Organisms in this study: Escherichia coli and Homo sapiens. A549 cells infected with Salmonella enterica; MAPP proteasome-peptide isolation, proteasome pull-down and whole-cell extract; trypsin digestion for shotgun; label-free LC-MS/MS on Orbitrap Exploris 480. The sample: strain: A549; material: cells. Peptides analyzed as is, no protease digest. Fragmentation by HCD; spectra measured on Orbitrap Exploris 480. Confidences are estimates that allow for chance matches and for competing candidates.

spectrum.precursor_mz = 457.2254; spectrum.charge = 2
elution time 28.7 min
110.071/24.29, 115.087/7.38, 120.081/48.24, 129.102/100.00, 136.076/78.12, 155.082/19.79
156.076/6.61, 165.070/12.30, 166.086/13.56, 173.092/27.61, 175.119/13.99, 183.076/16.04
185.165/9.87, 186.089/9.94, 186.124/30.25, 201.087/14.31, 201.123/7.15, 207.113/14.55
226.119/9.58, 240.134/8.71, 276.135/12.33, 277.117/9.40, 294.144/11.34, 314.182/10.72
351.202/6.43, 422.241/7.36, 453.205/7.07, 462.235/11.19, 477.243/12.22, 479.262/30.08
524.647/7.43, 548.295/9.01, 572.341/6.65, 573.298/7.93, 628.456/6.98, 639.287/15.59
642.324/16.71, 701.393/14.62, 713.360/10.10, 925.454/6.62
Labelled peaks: 166.086: y(1), 294.144: y(2), 422.241: y(3), 479.262: y(4), 240.134: y(4) 2+, 642.324: y(5), 713.360: y(6), 201.087: b(2), 276.135: y(2)-H2O, 277.117: y(2)-NH3, 462.235: y(4)-NH3, 183.076: b(2)-H2O, 173.092: a(2), 186.124: int. GK, 314.182: int. GKQ, 477.243: int. YGKQ, 120.081: imm F, 136.076: imm Y
Likeliest peptide: EAAYGKQF
Confidence: firm, 99%
Competing matches: none
PTMs: none; Calculated mass: 912.4341 Da; Explained intensity: 53%; Bond coverage: 6 of 7; Protein: Trifunctional enzyme subunit alpha, mitochondrial (HADHA, P40939); Taxon: Homo sapiens; Order not shown by the fragments: E1-A2